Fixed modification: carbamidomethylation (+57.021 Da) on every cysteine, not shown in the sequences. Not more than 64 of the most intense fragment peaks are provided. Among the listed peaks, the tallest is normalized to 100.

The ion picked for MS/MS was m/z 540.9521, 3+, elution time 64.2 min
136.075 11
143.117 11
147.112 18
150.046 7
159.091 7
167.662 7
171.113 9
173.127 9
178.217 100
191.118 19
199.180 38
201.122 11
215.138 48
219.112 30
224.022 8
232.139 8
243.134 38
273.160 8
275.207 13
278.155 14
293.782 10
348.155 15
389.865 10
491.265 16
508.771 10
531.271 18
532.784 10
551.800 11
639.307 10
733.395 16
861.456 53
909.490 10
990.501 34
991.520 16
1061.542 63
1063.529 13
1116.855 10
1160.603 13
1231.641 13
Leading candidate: IEFAVAEGAK(gg)NVMK (99%)
Mods: a diglycine remnant of ubiquitin on K10 | Formula: C71H117N19O22S | Calculated mass: 1619.8341 Da | Precursor error: +0.2 ppm | Explained intensity: 56% | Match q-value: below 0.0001 | Source protein: Serine/threonine-protein kinase N2 (PKN2, Q16513) | Protein positions: 228-241 | Measured neutral mass: 1619.834 Da
Matched peaks: {"1061.542": "y9", "861.456": "y7", "215.138": "a2", "243.134": "b2", "990.501": "y8", "219.112": "FA internal", "191.118": "FA-CO internal", "531.271": "y9++", "147.112": "y1", "491.265": "y4", "733.395": "y5", "348.155": "EFA internal", "278.155": "y2", "1231.641": "y11", "1160.603": "y10", "143.117": "AV-CO internal", "171.113": "AV internal"}

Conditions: The material is from Homo sapiens. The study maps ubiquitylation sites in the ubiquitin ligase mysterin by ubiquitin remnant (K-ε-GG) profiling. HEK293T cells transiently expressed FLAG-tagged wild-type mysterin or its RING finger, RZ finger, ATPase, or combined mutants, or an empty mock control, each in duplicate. The sample: strain: HEK293T; material: cells; genotype: mysterin RING finger mutant (H4014N) overexpression; extract: K-ε-GG ubiquitin remnant peptide enrichment. Peptides were produced with trypsin as the protease. Instrument: Orbitrap Fusion Lumos (fragmentation by HCD).